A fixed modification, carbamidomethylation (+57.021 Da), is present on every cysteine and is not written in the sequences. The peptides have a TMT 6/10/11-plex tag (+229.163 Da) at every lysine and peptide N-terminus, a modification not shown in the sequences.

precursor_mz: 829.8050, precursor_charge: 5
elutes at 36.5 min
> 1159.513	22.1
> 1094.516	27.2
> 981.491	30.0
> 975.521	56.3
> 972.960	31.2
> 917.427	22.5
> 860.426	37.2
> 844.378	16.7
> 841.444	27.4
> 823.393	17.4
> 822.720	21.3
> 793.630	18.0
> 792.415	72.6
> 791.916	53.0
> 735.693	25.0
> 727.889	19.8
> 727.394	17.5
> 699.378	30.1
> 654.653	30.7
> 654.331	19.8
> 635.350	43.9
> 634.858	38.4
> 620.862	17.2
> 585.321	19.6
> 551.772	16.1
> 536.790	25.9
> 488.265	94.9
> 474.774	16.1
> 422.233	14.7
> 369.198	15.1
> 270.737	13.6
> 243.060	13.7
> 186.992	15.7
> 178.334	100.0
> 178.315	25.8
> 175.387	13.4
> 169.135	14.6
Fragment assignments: {"422.233": "b5-H2O++", "488.265": "b6++", "536.790": "b7++", "585.321": "b8++", "634.858": "b9++", "654.331": "y17+++", "727.394": "b11++", "727.889": "b11++ M+1", "791.916": "b12++", "792.415": "b12++ M+1", "841.444": "b13++", "975.521": "b6"}
Sequences that fit:
#1 RPQYSNPPVQGEVMEGADNQGAGEQGRPVRQNMYR | 60%

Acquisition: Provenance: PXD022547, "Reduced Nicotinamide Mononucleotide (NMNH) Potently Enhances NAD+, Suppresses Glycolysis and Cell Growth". Species sampled: Homo sapiens. Conditions of this sample: material: cultured cells. Proteolytic enzyme: trypsin. Note that the data were acquired on Orbitrap Fusion Lumos with HCD fragmentation.